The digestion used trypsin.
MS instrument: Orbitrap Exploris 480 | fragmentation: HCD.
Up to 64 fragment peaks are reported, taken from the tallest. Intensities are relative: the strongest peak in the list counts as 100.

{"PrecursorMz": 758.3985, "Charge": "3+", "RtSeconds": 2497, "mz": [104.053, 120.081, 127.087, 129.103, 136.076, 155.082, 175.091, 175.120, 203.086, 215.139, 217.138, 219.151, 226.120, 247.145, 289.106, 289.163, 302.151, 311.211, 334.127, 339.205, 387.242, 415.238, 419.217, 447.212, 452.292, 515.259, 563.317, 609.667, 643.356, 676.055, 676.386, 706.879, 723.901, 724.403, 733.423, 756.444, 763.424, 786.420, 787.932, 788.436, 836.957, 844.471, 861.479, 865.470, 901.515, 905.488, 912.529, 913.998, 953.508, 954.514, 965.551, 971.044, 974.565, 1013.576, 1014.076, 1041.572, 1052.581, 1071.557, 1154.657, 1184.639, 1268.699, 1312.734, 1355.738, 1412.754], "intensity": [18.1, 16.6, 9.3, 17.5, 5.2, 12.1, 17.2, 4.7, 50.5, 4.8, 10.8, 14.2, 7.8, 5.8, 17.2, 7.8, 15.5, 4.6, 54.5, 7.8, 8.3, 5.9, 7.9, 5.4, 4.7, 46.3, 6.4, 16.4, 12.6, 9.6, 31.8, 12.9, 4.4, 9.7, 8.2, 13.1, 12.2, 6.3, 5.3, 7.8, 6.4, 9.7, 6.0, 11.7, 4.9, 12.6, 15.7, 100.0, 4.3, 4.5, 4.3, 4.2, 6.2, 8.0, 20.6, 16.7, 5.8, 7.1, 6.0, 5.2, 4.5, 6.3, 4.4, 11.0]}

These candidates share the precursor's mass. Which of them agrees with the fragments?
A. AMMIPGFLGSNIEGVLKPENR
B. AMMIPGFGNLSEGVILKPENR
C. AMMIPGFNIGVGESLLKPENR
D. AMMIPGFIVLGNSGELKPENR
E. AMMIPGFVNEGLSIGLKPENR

Answer: A
Matched b and y ions stand at 19 for A, 13 for B, 12 for C, 14 for D and 14 for E.

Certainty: almost certain
Labelled peaks:
104.05: immonium M
120.08: immonium F
127.09: internal PG-CO
155.08: internal PG
175.09: a2
175.12: y1
203.09: b2
289.16: y2
302.15: internal PGF
334.13: b3
415.24: internal IPGF
419.22: a4
447.21: b4
515.26: y4
643.36: y5
706.88: y13++
756.44: y6
763.42: y14++
836.96: y15++
865.47: y16++
905.49: y17-NH3++
912.53: y8
914.00: y17++
1041.57: y9
1154.66: y10
1268.70: y11
1355.74: y12
1412.75: y13
Further peaks fit a co-eluting peptide: VFPGALLQASSGAVLQAVSKNSK (3+), giving b2 247.15, y5 563.32, y7 733.42, y8 861.48, y9 974.57